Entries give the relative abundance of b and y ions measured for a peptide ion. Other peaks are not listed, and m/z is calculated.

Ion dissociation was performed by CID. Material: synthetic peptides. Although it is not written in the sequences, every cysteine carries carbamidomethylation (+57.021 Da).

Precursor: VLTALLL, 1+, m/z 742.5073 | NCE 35
611.413 (rel. 100) b6
498.329 (rel. 42) b5
385.245 (rel. 5) b4
530.355 (rel. 3) y5
429.307 (rel. 1) y4

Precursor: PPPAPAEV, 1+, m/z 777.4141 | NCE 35
680.361 (rel. 100) y7
415.219 (rel. 56) y4
583.309 (rel. 49) y6
363.203 (rel. 29) b4
660.335 (rel. 26) b7
531.293 (rel. 7) b6
486.256 (rel. 5) y5
247.129 (rel. 2) y2
460.255 (rel. 1) b5

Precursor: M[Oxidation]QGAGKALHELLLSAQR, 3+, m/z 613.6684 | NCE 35
782.452 (rel. 100) y15 2+
574.331 (rel. 62) y5
576.795 (rel. 56) b11 2+
461.247 (rel. 48) y4
633.337 (rel. 48) b12 2+
687.415 (rel. 41) y6
520.253 (rel. 37) b10 2+
689.879 (rel. 37) b13 2+
800.499 (rel. 35) y7
929.541 (rel. 21) y8
533.804 (rel. 18) y9 2+
718.423 (rel. 18) y13 2+
733.395 (rel. 15) b14 2+
455.732 (rel. 14) b9 2+
276.101 (rel. 13) b2
374.215 (rel. 13) y3
753.941 (rel. 10) y14 2+
773.397 (rel. 9) b8
832.943 (rel. 7) b16 2+
404.160 (rel. 6) b4
589.276 (rel. 6) b6
625.864 (rel. 6) y11 2+
846.481 (rel. 6) y16 2+
333.123 (rel. 5) b3
303.178 (rel. 3) y2
590.346 (rel. 3) y10 2+
768.914 (rel. 3) b15 2+
910.456 (rel. 3) b9
1066.600 (rel. 3) y9
387.202 (rel. 2) b8 2+
465.274 (rel. 2) y8 2+
660.313 (rel. 2) b7
295.142 (rel. 1) b6 2+

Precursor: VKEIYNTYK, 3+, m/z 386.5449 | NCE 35
525.267 (rel. 100) y4
529.779 (rel. 95) y8 2+
374.205 (rel. 56) b6 2+
411.224 (rel. 49) y3
317.184 (rel. 29) b5 2+
470.297 (rel. 27) b4
310.176 (rel. 18) y2
344.669 (rel. 18) y5 2+
633.361 (rel. 13) b5
263.137 (rel. 11) y4 2+
465.732 (rel. 11) y7 2+
228.171 (rel. 7) b2
506.261 (rel. 7) b8 2+
688.330 (rel. 7) y5
147.113 (rel. 5) y1
357.213 (rel. 5) b3
424.729 (rel. 5) b7 2+
206.116 (rel. 4) y3 2+
401.211 (rel. 4) y6 2+
235.652 (rel. 2) b4 2+
747.404 (rel. 2) b6

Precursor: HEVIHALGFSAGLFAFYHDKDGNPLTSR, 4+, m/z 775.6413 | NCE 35
969.479 (rel. 100) y17 2+
1150.558 (rel. 84) y21 2+
1048.513 (rel. 79) y19 2+
1004.997 (rel. 75) y18 2+
429.235 (rel. 43) b8 2+
1122.048 (rel. 38) y20 2+
884.426 (rel. 37) y15 2+
308.664 (rel. 35) b5 2+
344.193 (rel. 32) y6 2+
573.336 (rel. 32) y5
988.166 (rel. 30) y27 3+
940.968 (rel. 28) y16 2+
610.315 (rel. 27) b12 2+
1207.100 (rel. 27) y22 2+
810.892 (rel. 26) y14 2+
744.400 (rel. 25) y7
912.129 (rel. 25) y25 3+
875.428 (rel. 24) b24 3+
740.391 (rel. 23) b14 2+
859.427 (rel. 23) y8
502.769 (rel. 22) b9 2+
748.367 (rel. 22) y20 3+
945.152 (rel. 22) y26 3+
747.713 (rel. 20) b20 3+
666.857 (rel. 19) b13 2+
767.375 (rel. 18) y21 3+
874.435 (rel. 18) y24 3+
546.285 (rel. 17) b10 2+
616.320 (rel. 17) b5
479.261 (rel. 16) b4
687.378 (rel. 16) y6
400.724 (rel. 14) b7 2+
701.839 (rel. 14) y12 2+
705.015 (rel. 14) b19 3+
620.307 (rel. 13) y11 2+
699.345 (rel. 13) y19 3+
828.748 (rel. 13) y23 3+
843.077 (rel. 12) b23 3+
930.975 (rel. 12) b17 2+
913.122 (rel. 11) b25 3+
946.805 (rel. 11) b26 3+
646.655 (rel. 10) y17 3+
670.334 (rel. 10) y18 3+
800.441 (rel. 10) b7
805.062 (rel. 10) b22 3+
857.463 (rel. 10) b8
589.953 (rel. 9) y15 3+
849.444 (rel. 9) b16 2+
366.177 (rel. 8) b3
1242.619 (rel. 8) y23 2+
494.265 (rel. 7) y9 2+
581.804 (rel. 7) b11 2+
627.648 (rel. 7) y16 3+
987.522 (rel. 7) y9
999.505 (rel. 7) b18 2+
1102.549 (rel. 7) y10
430.217 (rel. 6) y8 2+
476.283 (rel. 6) y4
540.930 (rel. 6) y14 3+
620.986 (rel. 6) b17 3+
1057.018 (rel. 6) b19 2+
363.199 (rel. 4) y3
517.251 (rel. 4) y13 3+
1239.608 (rel. 4) y11
267.109 (rel. 3) b2
388.205 (rel. 3) b11 3+
468.229 (rel. 3) y12 3+
493.930 (rel. 3) b14 3+
551.778 (rel. 3) y10 2+
566.631 (rel. 3) b16 3+
786.055 (rel. 3) b21 3+
1121.066 (rel. 3) b20 2+
1162.600 (rel. 3) b11
1219.622 (rel. 3) b12
287.171 (rel. 2) y5 2+
364.526 (rel. 2) b10 3+
372.704 (rel. 2) y7 2+
407.212 (rel. 2) b12 3+
413.874 (rel. 2) y11 3+
1091.563 (rel. 2) b10
240.134 (rel. 1) b4 2+
444.907 (rel. 1) b13 3+
1264.111 (rel. 1) b23 2+
1332.706 (rel. 1) b13

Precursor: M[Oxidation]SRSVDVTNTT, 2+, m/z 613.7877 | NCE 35
554.259 (rel. 100) b10 2+
791.372 (rel. 31) b7
436.204 (rel. 15) y4
892.419 (rel. 15) b8
577.276 (rel. 12) b5
1006.462 (rel. 12) b9
503.735 (rel. 7) b9 2+
540.270 (rel. 6) y10 2+
692.303 (rel. 6) b6
221.113 (rel. 5) y2
535.272 (rel. 2) y5
650.299 (rel. 2) y6
335.156 (rel. 1) y3
836.400 (rel. 1) y8

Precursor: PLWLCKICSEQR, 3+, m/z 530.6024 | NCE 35
690.332 (rel. 100) y10 2+
597.292 (rel. 16) y9 2+
746.874 (rel. 15) y11 2+
211.144 (rel. 7) b2
540.750 (rel. 7) y8 2+
679.283 (rel. 6) y5
397.223 (rel. 5) b3
519.252 (rel. 4) y4
644.315 (rel. 4) b10 2+
303.178 (rel. 3) y2
460.735 (rel. 3) y7 2+
510.307 (rel. 3) b4
456.262 (rel. 2) b7 2+
670.338 (rel. 2) b5
792.367 (rel. 2) y6
798.433 (rel. 2) b6

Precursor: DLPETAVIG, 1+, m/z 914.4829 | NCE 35
839.451 (rel. 100) b8
726.367 (rel. 50) b7
686.372 (rel. 9) y7
627.298 (rel. 8) b6
288.192 (rel. 2) y3
799.456 (rel. 2) y8